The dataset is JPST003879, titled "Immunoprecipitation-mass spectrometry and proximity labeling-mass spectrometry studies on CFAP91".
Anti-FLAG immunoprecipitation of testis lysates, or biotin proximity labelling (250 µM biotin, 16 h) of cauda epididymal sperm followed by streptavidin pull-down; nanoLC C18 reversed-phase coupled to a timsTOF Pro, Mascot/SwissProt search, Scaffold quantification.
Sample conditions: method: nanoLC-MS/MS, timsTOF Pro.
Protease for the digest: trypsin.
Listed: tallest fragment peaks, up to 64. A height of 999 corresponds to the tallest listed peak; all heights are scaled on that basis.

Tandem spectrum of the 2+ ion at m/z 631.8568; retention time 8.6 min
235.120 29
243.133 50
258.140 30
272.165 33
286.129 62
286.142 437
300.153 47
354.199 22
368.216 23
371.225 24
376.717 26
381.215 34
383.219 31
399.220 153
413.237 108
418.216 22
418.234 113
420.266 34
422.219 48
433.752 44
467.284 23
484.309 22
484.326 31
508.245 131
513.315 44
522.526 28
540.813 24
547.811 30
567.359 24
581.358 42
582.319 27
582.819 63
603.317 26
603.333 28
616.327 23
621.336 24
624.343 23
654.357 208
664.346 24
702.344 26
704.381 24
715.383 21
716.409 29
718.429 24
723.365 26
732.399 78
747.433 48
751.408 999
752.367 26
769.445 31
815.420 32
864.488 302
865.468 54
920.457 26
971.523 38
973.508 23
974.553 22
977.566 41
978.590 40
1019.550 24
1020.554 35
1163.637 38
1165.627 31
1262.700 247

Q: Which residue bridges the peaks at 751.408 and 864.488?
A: Peak-to-peak difference 113.080; matches leucine or isoleucine (L/I), residue mass 113.084.

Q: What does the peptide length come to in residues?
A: A total of 12 residues.

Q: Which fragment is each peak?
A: y4 418.234, y6 654.357, y7 751.408, y8 864.488, y9 977.566, y11 1163.637, y11++ 582.319, b3 286.142, b4 399.220, b10 1019.550, b4-H2O 381.215, a3 258.140, a4 371.225, prec 1262.700, internal PH 235.120, internal EL 243.133, internal GEL 300.153, internal GELL 413.237

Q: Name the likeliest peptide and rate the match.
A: VGELLPHVSSPK (near certain, 99%)

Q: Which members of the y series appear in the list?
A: y4, y6, y7, y8, y9 and y11.

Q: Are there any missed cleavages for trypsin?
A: No.

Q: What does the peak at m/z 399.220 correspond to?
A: The ion b4 accounts for m/z 399.220: the first 4 residues (VGEL), charge 1+.

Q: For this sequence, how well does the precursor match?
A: The error is -3.2 ppm, given a calculated m/z of 631.8588.